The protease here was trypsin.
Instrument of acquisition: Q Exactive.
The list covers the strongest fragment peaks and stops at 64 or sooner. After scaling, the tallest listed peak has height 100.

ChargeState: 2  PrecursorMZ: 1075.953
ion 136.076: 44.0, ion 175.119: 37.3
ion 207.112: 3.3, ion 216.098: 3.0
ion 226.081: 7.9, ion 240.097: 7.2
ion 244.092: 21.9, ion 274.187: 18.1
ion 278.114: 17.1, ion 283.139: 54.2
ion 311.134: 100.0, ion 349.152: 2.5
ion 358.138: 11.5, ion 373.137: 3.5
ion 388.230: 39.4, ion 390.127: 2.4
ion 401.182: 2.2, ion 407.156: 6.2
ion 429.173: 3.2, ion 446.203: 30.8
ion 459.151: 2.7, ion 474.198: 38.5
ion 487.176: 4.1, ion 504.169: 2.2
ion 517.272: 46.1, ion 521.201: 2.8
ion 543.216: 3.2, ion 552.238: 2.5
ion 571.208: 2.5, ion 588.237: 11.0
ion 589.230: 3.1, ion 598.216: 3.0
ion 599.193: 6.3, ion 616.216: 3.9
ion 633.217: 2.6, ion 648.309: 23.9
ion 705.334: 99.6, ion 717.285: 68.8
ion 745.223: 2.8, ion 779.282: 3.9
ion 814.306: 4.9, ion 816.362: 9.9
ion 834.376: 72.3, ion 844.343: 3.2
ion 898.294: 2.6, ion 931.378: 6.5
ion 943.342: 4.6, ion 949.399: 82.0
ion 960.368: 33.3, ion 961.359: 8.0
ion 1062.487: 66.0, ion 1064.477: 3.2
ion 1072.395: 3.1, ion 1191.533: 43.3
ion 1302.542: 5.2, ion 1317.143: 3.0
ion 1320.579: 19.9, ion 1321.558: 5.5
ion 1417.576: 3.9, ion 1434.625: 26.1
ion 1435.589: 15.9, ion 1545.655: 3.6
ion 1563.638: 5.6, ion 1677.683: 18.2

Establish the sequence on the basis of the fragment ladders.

The precursor has m/z 1075.953 and charge 2+, which gives a neutral mass of 2149.891 Da.

Series: y; read from: C-terminus; start: water plus a proton (19.018):
y1 175.119: +156.101 = R
y2 274.187: +99.068 = V
y3 388.230: +114.043 = N
y4 517.272: +129.042 = E
y5 648.309: +131.037 = M
y6 705.334: +57.025 = G
y7 834.376: +129.042 = E
y8 949.399: +115.023 = D
y9 1062.487: +113.088 = L/I
y10 1191.533: +129.046 = E
y11 1320.579: +129.046 = E
y12 1434.625: +114.046 = N
From the last y ion up to MH+: 716.27 = residues not identified by this step

With a proton (1.007) as the starting point, the b ladder from the N-terminus reads:
b? 240.097: +239.090 = residues not identified by this step
b? 311.134: +71.037 = A
b? 474.198: +163.064 = Y
b? 588.237: +114.039 = N
b? 717.285: +129.048 = E
b? 960.368: +243.083 = a gap that may be D + Q, or E + N, or G + W (this step gives no order)

From these steps alone: <239.090>AYNENEELDEGMENVR. Leu and Ile weigh the same, so both are written L.

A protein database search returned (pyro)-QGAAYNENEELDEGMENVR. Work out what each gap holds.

(pyro)-QGA weighs 239.091, for the gap of 239.090.
The whole peptide comes to 2149.886 Da, against 2149.891 measured.

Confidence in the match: 99%
Fragment assignments: y1 = 175.119, y2 = 274.187, y3 = 388.230, y4 = 517.272, y5 = 648.309, y6 = 705.334, y7 = 834.376, y8 = 949.399, y9 = 1062.487, y10 = 1191.533, y11 = 1320.579, y12 = 1434.625, y13 = 1563.638, y14 = 1677.683, b3 = 240.097, b4 = 311.134, b5 = 474.198, b6 = 588.237, b7 = 717.285, b9 = 960.368, y7-H2O = 816.362, y12-NH3 = 1417.576, y13-H2O = 1545.655, b6-NH3 = 571.208, b8-NH3 = 814.306, b9-NH3 = 943.342, b10-NH3 = 1072.395, a4 = 283.139, a5 = 446.203, int(NE-CO) = 216.098, int(NE-H2O) = 226.081, int(NE) = 244.092, int(YN) = 278.114, int(AYN) = 349.152, int(NEN) = 358.138, int(ENE) = 373.137, int(YNE) = 407.156, int(NENE) = 487.176, int(YNEN) = 521.201, imm. Y = 136.076